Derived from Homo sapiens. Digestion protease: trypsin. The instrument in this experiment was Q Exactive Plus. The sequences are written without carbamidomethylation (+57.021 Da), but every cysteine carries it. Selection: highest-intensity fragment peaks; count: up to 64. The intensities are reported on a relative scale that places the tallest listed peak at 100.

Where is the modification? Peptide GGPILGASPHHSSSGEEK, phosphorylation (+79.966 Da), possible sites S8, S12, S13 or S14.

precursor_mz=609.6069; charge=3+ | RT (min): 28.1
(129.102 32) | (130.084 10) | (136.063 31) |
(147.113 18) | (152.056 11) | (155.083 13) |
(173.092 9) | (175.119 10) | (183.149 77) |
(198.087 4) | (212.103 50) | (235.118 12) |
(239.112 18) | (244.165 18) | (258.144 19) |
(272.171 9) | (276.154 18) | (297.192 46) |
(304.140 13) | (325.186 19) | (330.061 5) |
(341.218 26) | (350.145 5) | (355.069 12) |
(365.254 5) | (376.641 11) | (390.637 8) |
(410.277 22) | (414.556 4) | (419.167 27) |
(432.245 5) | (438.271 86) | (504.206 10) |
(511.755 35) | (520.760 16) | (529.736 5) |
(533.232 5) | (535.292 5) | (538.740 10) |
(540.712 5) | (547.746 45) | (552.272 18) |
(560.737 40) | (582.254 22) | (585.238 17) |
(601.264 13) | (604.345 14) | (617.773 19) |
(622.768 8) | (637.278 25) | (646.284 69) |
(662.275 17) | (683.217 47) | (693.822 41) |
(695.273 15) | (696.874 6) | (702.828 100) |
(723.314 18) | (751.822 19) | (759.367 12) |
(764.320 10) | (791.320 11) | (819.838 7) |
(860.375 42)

The site is S8: GGPILGAS[+79.9663]PHHSSSGEEK. ion(s): y10^2 at 547.746, y7 at 723.314 and y8 at 860.375 | fits: S8 | does not fit: S12. Putting the modification on S8 matches y10^2 at 547.746, y7 at 723.314 and y8 at 860.375; putting it on S13 does not. Supporting ion data: y10^2 at 547.746, y7 at 723.314 and y8 at 860.375. Fit: S8, not S14.

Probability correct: 99%
Labelled peaks: 129.102 y1-H2O; 130.084 y1-NH3; 147.113 y1; 155.083 int(GP); 212.103 b3; 235.118 int(PH); 258.144 y2-H2O; 276.154 y2; 297.192 a4; 325.186 b4; 410.277 a5; 438.271 b5; 538.740 y10-H2O^2; 547.746 y10^2; 582.254 y11-H3PO4^2; 617.773 y12-H3PO4^2; 646.284 y13-H3PO4^2; 695.273 y13^2; 702.828 y14-H3PO4^2; 723.314 y7; 751.822 y14^2; 759.367 y15-H3PO4^2; 860.375 y8